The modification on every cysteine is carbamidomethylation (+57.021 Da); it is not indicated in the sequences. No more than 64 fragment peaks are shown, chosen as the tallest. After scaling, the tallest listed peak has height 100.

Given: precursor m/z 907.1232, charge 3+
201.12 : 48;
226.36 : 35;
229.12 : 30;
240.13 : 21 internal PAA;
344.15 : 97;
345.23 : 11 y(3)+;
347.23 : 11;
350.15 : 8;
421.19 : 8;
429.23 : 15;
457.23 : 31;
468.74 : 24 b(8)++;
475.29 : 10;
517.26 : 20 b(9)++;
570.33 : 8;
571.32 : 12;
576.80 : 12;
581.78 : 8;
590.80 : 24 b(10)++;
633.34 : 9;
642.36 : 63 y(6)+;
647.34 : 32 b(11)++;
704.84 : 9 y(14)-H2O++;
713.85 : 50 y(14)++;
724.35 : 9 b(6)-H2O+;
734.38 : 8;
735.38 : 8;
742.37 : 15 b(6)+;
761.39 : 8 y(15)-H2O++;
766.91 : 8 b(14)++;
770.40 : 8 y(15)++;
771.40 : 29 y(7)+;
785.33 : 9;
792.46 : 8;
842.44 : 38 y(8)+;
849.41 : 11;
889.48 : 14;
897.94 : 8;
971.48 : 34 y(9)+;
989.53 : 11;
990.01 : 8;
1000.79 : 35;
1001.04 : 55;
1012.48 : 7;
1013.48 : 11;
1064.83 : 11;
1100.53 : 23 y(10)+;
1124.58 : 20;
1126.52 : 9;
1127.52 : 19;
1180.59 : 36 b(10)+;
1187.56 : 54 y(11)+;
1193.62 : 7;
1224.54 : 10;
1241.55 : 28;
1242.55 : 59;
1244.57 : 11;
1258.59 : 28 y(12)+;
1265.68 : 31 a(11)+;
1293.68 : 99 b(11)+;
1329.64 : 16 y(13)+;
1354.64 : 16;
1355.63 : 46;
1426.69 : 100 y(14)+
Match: WQRPSSPPPFLPAASEEAEPAEGLR
ID confidence: 99%
PTMs: none
Mass error: +2.8 ppm
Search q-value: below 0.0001
Source protein: Taperin (TPRN, Q4KMQ1)
Position in protein: 413-437
Observed mass: 2718.348 Da

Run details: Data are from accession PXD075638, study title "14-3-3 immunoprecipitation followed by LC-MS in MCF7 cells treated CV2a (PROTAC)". Taxonomy: Homo sapiens. The proteins had been digested by trypsin. Instrument used: Orbitrap Exploris 480. Fragmentation used: HCD.